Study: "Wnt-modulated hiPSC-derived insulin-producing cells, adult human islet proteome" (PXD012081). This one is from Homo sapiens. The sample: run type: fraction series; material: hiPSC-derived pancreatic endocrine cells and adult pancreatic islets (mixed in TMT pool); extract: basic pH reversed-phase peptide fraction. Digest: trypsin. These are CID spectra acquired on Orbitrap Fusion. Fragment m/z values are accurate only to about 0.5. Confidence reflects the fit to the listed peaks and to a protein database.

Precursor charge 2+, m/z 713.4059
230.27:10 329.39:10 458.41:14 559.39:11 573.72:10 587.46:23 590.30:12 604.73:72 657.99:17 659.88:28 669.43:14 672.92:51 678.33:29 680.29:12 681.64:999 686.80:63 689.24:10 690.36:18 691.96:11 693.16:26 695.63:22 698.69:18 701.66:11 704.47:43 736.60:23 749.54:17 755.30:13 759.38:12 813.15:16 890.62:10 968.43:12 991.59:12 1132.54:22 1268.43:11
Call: (tmt)-VETLSM(ox)SGK(tmt) (prob. 90%)
Modified residues: a TMT 6/10/11-plex tag on the N-terminus, oxidation on M6 and a TMT 6/10/11-plex tag on K9
Intensity explained: 3%
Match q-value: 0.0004
Protein: UDP-N-acetylglucosamine transferase subunit ALG14 (ALG14, Q96F25)
Residues: 178-186
Measured neutral mass: 1424.797 Da
Peak identities:
m/z 704.47: precursor-H2O++